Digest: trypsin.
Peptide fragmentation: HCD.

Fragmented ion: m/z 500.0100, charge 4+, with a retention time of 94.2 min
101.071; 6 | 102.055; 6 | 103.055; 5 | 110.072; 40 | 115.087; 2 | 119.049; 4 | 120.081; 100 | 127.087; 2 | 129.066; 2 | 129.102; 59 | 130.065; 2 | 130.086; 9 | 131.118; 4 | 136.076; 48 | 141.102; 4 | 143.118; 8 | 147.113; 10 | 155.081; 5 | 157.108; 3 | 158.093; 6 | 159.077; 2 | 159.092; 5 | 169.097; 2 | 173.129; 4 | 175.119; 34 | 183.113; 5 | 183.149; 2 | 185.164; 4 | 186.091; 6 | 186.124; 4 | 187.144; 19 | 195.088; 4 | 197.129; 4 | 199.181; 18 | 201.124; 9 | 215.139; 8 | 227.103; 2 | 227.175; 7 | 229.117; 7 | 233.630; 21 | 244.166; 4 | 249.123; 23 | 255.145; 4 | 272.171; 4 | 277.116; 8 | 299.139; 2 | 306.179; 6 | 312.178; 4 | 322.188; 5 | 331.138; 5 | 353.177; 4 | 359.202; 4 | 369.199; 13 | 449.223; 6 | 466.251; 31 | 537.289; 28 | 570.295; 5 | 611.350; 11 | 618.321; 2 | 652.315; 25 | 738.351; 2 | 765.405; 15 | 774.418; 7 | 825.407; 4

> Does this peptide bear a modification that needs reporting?
No, none.

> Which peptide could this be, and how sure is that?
{"FETSKYYVTIIDAPGHR": 0.99}

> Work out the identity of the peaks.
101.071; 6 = n/a | 102.055; 6 = Imm-E | 103.055; 5 = n/a | 110.072; 40 = Imm-H | 115.087; 2 = n/a | 119.049; 4 = n/a | 120.081; 100 = Imm-F | 127.087; 2 = internal PG-CO | 129.066; 2 = n/a | 129.102; 59 = n/a | 130.065; 2 = n/a | 130.086; 9 = n/a | 131.118; 4 = n/a | 136.076; 48 = Imm-Y | 141.102; 4 = internal AP-CO | 143.118; 8 = n/a | 147.113; 10 = n/a | 155.081; 5 = internal PG | 157.108; 3 = y1-H2O | 158.093; 6 = y1-NH3 | 159.077; 2 = n/a | 159.092; 5 = n/a | 169.097; 2 = internal AP | 173.129; 4 = internal VT-CO | 175.119; 34 = y1 | 183.113; 5 = internal VT-H2O | 183.149; 2 = n/a | 185.164; 4 = n/a | 186.091; 6 = n/a | 186.124; 4 = n/a | 187.144; 19 = internal TI-CO | 195.088; 4 = internal GH | 197.129; 4 = internal TI-H2O | 199.181; 18 = internal II-CO | 201.124; 9 = internal VT | 215.139; 8 = internal TI | 227.103; 2 = n/a | 227.175; 7 = internal II | 229.117; 7 = internal ID | 233.630; 21 = y4^2 | 244.166; 4 = n/a | 249.123; 23 = a2 | 255.145; 4 = n/a | 272.171; 4 = n/a | 277.116; 8 = b2 | 299.139; 2 = n/a | 306.179; 6 = n/a | 312.178; 4 = y2 | 322.188; 5 = n/a | 331.138; 5 = n/a | 353.177; 4 = n/a | 359.202; 4 = n/a | 369.199; 13 = y3 | 449.223; 6 = y4-NH3 | 466.251; 31 = y4 | 537.289; 28 = y5 | 570.295; 5 = n/a | 611.350; 11 = n/a | 618.321; 2 = n/a | 652.315; 25 = y6 | 738.351; 2 = b6-H2O | 765.405; 15 = y7 | 774.418; 7 = n/a | 825.407; 4 = n/a

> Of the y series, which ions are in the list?
y1, y2, y3, y4, y5, y6 and y7.

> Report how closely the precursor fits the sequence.
Taking 500.0086 as the calculated m/z, the error equals +2.7 ppm.